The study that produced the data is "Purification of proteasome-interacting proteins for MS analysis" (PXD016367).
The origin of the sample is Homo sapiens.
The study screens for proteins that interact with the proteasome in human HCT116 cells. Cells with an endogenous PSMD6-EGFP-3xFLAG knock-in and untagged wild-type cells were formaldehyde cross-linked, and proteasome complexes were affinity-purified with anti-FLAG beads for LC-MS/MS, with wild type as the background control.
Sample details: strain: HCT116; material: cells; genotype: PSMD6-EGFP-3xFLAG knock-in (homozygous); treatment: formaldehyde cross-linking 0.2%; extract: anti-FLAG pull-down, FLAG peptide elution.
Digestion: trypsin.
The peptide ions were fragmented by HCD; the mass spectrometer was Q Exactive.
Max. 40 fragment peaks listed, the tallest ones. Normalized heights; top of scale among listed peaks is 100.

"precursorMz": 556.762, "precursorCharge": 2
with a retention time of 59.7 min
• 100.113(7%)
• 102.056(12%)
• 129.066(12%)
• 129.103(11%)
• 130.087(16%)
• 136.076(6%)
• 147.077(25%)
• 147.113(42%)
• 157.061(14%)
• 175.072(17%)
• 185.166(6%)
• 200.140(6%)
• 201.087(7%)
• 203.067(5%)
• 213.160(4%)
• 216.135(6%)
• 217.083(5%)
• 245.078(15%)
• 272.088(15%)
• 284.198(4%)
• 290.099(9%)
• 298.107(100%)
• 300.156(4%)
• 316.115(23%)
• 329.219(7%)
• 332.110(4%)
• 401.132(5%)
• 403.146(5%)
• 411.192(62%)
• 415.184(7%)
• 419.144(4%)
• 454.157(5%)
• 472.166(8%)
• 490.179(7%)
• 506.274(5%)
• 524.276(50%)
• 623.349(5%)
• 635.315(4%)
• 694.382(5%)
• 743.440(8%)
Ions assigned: y(1) (147.113); y(2) (298.107); y(3) (411.192); y(4) (524.276); y(5) (623.349); y(6) (694.382); b(2) (175.072); b(3) (290.099); b(4) (419.144); b(5) (490.179); y(1)-H2O (129.103); y(1)-NH3 (130.087); b(2)-H2O (157.061); b(3)-H2O (272.088); b(4)-H2O (401.132); b(5)-H2O (472.166); a(2) (147.077); internal-VI-CO (185.166); internal-EA (201.087); internal-SD (203.067); internal-VI (213.160); internal-DE-CO (217.083); internal-DE (245.078); internal-AVI (284.198); internal-EAV (300.156); internal-DEA (316.115); internal-SDE (332.110); internal-SDEA (403.146); internal-DEAV (415.184); imm. E (102.056)
Likeliest peptide: SSDEAVILC[Trioxidation]K
Estimated probability: 0.90
Intensity explained: 88%
Bond coverage: 8 of 9
Protein's organism: Homo sapiens
Observed mass: 1111.509 Da
Residues the ladder does not order: none